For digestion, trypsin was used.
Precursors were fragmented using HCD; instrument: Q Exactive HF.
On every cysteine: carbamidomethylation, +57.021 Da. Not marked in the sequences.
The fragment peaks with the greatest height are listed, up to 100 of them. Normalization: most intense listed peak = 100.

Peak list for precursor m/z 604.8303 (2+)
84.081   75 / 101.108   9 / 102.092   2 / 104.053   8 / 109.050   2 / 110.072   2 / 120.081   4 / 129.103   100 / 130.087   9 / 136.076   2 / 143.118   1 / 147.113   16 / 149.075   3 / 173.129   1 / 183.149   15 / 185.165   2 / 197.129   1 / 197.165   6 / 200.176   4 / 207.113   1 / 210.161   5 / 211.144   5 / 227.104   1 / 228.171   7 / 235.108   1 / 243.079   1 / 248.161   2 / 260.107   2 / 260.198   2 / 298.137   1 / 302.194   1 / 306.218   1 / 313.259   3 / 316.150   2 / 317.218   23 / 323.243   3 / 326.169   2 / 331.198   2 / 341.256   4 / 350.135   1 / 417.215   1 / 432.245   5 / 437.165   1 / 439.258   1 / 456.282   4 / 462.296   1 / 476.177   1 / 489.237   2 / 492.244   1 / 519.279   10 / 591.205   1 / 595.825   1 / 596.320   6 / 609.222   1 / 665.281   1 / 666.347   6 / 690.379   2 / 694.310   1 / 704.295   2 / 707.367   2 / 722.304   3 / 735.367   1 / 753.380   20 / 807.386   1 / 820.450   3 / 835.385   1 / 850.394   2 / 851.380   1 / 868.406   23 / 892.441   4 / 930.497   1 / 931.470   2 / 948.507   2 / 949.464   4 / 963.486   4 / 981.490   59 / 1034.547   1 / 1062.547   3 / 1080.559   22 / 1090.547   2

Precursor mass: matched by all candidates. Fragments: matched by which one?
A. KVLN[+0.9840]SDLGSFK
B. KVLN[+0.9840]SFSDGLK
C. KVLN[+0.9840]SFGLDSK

Chosen: B (KVLN[+0.9840]SFSDGLK). Matched b and y ions stand at 10 for A, 17 for B and 12 for C.

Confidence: 0.99
Labelled peaks: y1-18 = 129.103 | imm(K-17) = 84.081 | y9 = 981.490 | y8 = 868.406 | y3 = 317.218 | y10 = 1080.559 | y7 = 753.380 | y1 = 147.113 | y5 = 519.279 | y1-17 = 130.087 | a1 = 101.108 | b2 = 228.171 | precursor-17^2+ = 596.320 | y6 = 666.347 | y4 = 432.245 | b2-17 = 211.144 | b2-18 = 210.161 | b4 = 456.282 | b8 = 892.441 | imm(F) = 120.081 | a2 = 200.176 | b3 = 341.256 | y9-18 = 963.486 | b9 = 949.464 | b3-18 = 323.243 | b10 = 1062.547 | a3 = 313.259 | y2 = 260.198 | y8-18 = 850.394 | b6 = 690.379 | LN[+0.9840]S internal = 316.150 | a10 = 1034.547 | N[+0.9840]SFS internal = 437.165 | y7-18 = 735.367 | b4-17 = 439.258 | precursor-18^2+ = 595.825 | SF internal = 235.108 | N[+0.9840]SF internal = 350.135 | y8-17 = 851.380 | SF-28 internal = 207.113